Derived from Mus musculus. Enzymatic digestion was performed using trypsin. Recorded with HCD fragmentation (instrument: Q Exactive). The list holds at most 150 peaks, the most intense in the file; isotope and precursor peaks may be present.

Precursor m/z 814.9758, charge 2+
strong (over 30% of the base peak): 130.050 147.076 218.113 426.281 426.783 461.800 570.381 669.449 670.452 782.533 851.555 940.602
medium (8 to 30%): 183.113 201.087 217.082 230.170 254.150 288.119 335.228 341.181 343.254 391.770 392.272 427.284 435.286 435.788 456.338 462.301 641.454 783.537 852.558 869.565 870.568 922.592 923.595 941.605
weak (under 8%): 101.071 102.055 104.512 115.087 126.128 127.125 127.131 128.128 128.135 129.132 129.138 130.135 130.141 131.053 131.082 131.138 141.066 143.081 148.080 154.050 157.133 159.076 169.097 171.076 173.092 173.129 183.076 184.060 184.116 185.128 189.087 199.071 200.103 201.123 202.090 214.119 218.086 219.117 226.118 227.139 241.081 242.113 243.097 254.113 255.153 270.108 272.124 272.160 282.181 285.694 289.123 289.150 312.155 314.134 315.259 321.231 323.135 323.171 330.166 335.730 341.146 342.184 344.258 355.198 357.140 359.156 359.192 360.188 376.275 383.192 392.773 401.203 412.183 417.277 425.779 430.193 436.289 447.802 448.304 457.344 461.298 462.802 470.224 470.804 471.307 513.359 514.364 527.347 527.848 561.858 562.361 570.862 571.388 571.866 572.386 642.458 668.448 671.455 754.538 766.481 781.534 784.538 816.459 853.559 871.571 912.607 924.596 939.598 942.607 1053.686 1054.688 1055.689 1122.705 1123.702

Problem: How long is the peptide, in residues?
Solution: 15 residues.

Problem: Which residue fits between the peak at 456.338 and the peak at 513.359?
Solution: The observed gap, 57.021, agrees with the residue mass of glycine (G), 57.021.

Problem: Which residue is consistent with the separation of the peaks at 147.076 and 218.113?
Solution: Gap 71.037: alanine (A), residue mass 71.037.

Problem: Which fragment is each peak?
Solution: 147.076 (y1) | 218.113 (y2) | 289.150 (y3) | 360.188 (y4) | 343.254 (b1) | 456.338 (b2) | 513.359 (b3) | 570.381 (b4) | 669.449 (b5) | 782.533 (b6) | 869.565 (b7) | 940.602 (b8) | 1053.686 (b9) | 200.103 (y2-18) | 201.087 (y2-17) | 272.124 (y3-17) | 851.555 (b7-18) | 922.592 (b8-18) | 1122.705 (b10-18) | 315.259 (a1) | 641.454 (a5) | 754.538 (a6) | 912.607 (a8) | 115.087 (int. AA-28) | 131.082 (int. SA-28) | 141.066 (int. SA-18) | 143.081 (int. AA) | 157.133 (int. AI-28) | 159.076 (int. SA) | 173.129 (int. IS-28) | 183.113 (int. IS-18) | 185.128 (int. AI) | 189.087 (int. SE-28) | 199.071 (int. SE-18) | 201.123 (int. IS) | 214.119 (int. GGV) | 217.082 (int. SE) | 254.150 (int. ISA-18) | 270.108 (int. SEA-18) | 272.160 (int. ISA) | 288.119 (int. SEA) | 312.155 (int. ISE-18) | 330.166 (int. ISE) | 359.156 (int. SEAA) | 359.192 (int. SAIS) | 401.203 (int. AISE) | 101.071 (immonium Q) | 102.055 (immonium E) | 230.170 (tag ion) | 126.128 (reporter ion) | 127.125 (reporter ion) | 127.131 (reporter ion) | 128.128 (reporter ion) | 128.135 (reporter ion) | 129.132 (reporter ion) | 129.138 (reporter ion) | 130.135 (reporter ion) | 130.141 (reporter ion) | 131.138 (reporter ion) | 148.080 (y1 13C) | 184.116 (int. IS-18 13C) | 202.090 (y2-17 13C) | 218.086 (int. SE 13C) | 219.117 (y2 13C) | 255.153 (int. ISA-18 13C) | 289.123 (int. SEA 13C) | 344.258 (b1 13C) | 457.344 (b2 13C) | 514.364 (b3 13C) | 571.388 (b4 13C) | 572.386 (b4 13C2) | 642.458 (a5 13C) | 670.452 (b5 13C) | 671.455 (b5 13C2) | 783.537 (b6 13C) | 784.538 (b6 13C2) | 852.558 (b7-18 13C) | 853.559 (b7-18 13C2) | 870.568 (b7 13C) | 871.571 (b7 13C2) | 923.595 (b8-18 13C) | 924.596 (b8-18 13C2) | 941.605 (b8 13C) | 942.607 (b8 13C2) | 1054.688 (b9 13C) | 1055.689 (b9 13C2) | 1123.702 (b10-18 13C)

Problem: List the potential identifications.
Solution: (+229.16)-ILGGVISAISEAAAQ
Probability correct: 0.99

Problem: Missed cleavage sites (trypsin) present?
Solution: Zero missed sites.